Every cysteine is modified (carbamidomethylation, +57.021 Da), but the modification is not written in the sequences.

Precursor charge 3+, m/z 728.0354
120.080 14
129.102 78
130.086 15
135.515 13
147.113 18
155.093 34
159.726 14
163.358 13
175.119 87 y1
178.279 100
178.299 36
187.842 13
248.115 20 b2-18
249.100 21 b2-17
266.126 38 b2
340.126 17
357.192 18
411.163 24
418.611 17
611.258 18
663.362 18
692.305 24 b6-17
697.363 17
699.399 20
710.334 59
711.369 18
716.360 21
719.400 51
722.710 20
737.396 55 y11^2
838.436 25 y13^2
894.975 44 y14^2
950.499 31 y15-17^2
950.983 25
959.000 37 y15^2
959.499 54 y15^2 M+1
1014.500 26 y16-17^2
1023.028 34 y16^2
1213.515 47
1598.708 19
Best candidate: HQQLSDLHKQNMDIYRR
ID confidence: highly likely
Competing matches: none found
Modifications: none | Backbone bonds with an ion: 6 of 16 | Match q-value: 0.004 | Source protein: RNA-binding protein 5 (Rbm5, Q91YE7) | Position in protein: 665-681 | Organism: Mus musculus | Measured neutral mass: 2181.084 Da

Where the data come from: Species sampled: Mus musculus. Protein cleavage by trypsin. Instrument and fragmentation method: LTQ Orbitrap Elite, HCD.